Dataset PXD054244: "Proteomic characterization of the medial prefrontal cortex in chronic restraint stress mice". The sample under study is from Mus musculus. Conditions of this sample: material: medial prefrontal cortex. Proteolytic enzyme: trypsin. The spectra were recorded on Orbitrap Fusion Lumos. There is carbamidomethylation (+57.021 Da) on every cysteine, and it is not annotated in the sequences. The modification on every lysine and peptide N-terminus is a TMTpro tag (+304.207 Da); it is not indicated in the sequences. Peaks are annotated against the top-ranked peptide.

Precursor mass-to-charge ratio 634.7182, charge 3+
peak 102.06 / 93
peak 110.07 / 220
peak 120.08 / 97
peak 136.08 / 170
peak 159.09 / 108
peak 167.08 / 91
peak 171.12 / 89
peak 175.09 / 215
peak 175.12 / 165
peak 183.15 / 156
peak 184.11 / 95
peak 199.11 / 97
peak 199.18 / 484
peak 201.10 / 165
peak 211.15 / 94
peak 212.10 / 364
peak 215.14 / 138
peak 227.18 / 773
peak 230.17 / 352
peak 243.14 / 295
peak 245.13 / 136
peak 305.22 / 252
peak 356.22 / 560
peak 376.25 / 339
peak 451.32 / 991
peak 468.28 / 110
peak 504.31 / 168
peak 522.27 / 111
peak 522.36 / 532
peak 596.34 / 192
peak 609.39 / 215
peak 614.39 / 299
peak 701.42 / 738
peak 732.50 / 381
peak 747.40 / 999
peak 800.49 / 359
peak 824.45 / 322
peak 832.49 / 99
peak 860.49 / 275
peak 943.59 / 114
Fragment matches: y1 +K 451.32, y2 +A 522.36, y4 +PL 732.50, y6 +PN 943.59, b1 +A 376.25, b2 +Q 504.31, b4 +EN 747.40, b5 +I 860.49, a5 832.49, immonium E 102.06, cleaved tag 305.22
Putative peptide: AQENIVPNPLAK
ID confidence: 99%
Chemical formula: C73[13C]14H146N18[15N]4O24
Precursor mass error: +5.1 ppm
Bonds covered: 8 of 11
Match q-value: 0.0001
Protein's organism: Mus musculus
Residues whose order the peaks leave open: E3-N4, P7-N8, P9-L10